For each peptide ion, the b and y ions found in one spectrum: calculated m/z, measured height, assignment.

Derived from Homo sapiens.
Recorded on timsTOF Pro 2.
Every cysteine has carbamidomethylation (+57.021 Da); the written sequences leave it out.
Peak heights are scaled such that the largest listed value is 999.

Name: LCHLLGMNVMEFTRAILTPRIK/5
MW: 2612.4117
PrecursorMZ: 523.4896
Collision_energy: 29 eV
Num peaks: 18
257.179 700 y_4++
411.181 832 b_3
470.231 384 b_8++
513.351 240 y_4
524.265 791 b_4
584.880 344 y_10++
614.398 524 y_5
637.349 538 b_5
658.414 475 y_11++
694.370 524 b_6
722.935 999 y_12++
727.482 330 y_6
788.456 560 y_13++
825.411 99 b_7
837.990 737 y_14++
840.567 375 y_7
939.454 393 b_8
1038.522 493 b_9

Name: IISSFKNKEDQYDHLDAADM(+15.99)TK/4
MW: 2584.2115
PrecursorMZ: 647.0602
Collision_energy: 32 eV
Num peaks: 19
227.175 617 b_2
248.160 576 y_2
395.196 746 y_3
509.237 658 y_9++
510.223 629 y_4
524.295 705 b_9++
566.751 846 y_10++
652.297 535 y_6
712.312 623 y_12++
767.324 400 y_7
769.825 441 y_13++
784.883 999 b_13++
834.346 558 y_14++
880.408 311 y_8
955.415 511 y_16++
967.468 588 b_16++
1017.467 376 y_9
1019.463 494 y_17++
1132.494 206 y_10

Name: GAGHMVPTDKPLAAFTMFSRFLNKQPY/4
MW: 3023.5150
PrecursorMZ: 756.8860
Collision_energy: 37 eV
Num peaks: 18
279.134 863 y_2
323.146 924 b_4
454.187 768 b_5
553.255 999 b_6
602.811 822 b_12++
650.308 68 b_7
747.382 584 b_15++
751.356 476 b_8
839.924 455 y_13++
866.383 754 b_9
875.443 666 y_14++
910.961 781 y_15++
994.477 679 b_10
1016.030 299 y_17++
1058.527 510 b_20++
1137.591 761 y_19++
1245.625 619 b_23++
1309.672 646 b_24++

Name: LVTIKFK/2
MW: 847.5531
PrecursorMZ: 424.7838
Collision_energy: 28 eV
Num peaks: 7
213.160 230 b_2
294.181 107 y_2
422.276 368 y_3
535.360 323 y_4
636.408 999 y_5
702.455 119 b_6
735.476 320 y_6

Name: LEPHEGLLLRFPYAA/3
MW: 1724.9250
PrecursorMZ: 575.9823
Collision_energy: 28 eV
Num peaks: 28
243.134 171 b_2
324.155 119 y_3
332.158 133 b_6++
421.208 265 y_4
477.246 138 b_4
532.319 209 y_9++
568.277 130 y_5
579.835 202 b_10++
606.288 80 b_5
653.369 999 b_11++
663.310 138 b_6
693.880 272 y_12++
701.896 324 b_12++
724.378 264 y_6
742.406 511 y_13++
776.394 62 b_7
783.427 828 b_13++
806.928 101 y_14++
818.946 666 b_14++
837.462 116 y_7
889.478 290 b_8
950.546 198 y_8
1002.562 128 b_9
1063.630 108 y_9
1120.651 62 y_10
1158.663 62 b_10
1249.694 115 y_11
1305.731 93 b_11

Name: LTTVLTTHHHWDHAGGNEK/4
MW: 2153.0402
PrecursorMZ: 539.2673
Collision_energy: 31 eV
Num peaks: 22
356.672 233 y_7++
414.186 236 y_8++
415.255 166 b_4
447.220 133 y_4
504.241 366 y_5
507.225 244 y_9++
528.339 159 b_5
575.278 355 y_6
575.755 421 y_10++
644.284 286 y_11++
664.349 76 b_11++
712.337 233 y_7
712.814 229 y_12++
763.338 216 y_13++
813.861 510 y_14++
827.364 264 y_8
870.404 999 y_15++
919.938 142 y_16++
970.462 240 y_17++
1013.444 194 y_9
1150.502 247 y_10
1287.561 137 y_11

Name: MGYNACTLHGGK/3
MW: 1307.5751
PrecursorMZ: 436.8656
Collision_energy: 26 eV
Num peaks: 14
261.156 580 y_3
352.133 864 b_3
386.692 830 y_7++
398.215 864 y_4
422.211 797 y_8++
479.232 904 y_9++
511.299 162 y_5
537.213 506 b_5
560.764 844 y_10++
589.275 722 y_11++
612.346 837 y_6
772.377 999 y_7
843.414 878 y_8
957.457 526 y_9

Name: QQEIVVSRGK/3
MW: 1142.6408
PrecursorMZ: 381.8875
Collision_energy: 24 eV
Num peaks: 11
323.206 281 y_6++
360.235 407 y_3
379.748 356 y_7++
386.167 132 b_3
444.269 466 y_8++
447.267 592 y_4
499.251 199 b_4
546.336 999 y_5
598.320 185 b_5
645.404 640 y_6
758.488 188 y_7

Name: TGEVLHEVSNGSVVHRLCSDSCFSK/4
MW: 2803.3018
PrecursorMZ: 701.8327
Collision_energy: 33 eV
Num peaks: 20
288.119 687 b_3
476.740 178 b_9++
500.271 503 b_5
605.789 490 b_12++
628.276 401 y_5
637.330 999 b_6
698.808 776 y_11++
704.857 713 b_14++
748.343 675 y_12++
766.373 623 b_7
797.877 477 y_13++
841.393 344 y_14++
865.441 490 b_8
869.904 541 y_15++
907.979 528 b_17++
926.925 782 y_16++
970.441 796 y_17++
1123.538 229 b_11
1210.570 350 b_12
1212.555 197 b_22++

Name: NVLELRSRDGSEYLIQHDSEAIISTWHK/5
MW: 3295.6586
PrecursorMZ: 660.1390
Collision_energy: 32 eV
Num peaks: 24
284.172 582 y_2
329.669 933 y_5++
386.211 748 y_6++
470.251 573 y_3
478.272 402 y_8++
542.299 554 b_9++
571.299 658 y_4
586.309 180 y_10++
658.331 999 y_5
678.847 535 b_12++
712.352 507 y_12++
760.379 573 b_13++
771.415 450 y_6
776.381 507 y_13++
812.462 563 b_7
816.921 767 b_14++
873.463 904 b_15++
884.499 260 y_7
937.492 701 b_16++
955.536 170 y_8
1083.591 398 b_9
1140.612 99 b_10
1207.091 388 b_21++
1286.638 114 y_11

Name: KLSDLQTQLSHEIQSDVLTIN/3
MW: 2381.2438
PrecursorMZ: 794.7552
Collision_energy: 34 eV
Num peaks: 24
246.145 210 y_2
347.193 343 y_3
444.245 126 b_4
457.751 271 b_8++
460.277 172 y_4
514.293 59 b_9++
557.329 280 b_5
559.345 51 y_5
626.338 215 b_11++
685.388 160 b_6
690.859 156 b_12++
747.402 380 b_13++
786.436 130 b_7
811.431 141 b_14++
889.463 177 y_8
912.460 399 b_16++
913.468 299 y_16++
914.494 112 b_8
961.995 999 b_17++
1018.537 999 b_18++
1027.524 189 y_18++
1027.578 53 b_9
1069.060 425 b_19++
1125.602 271 b_20++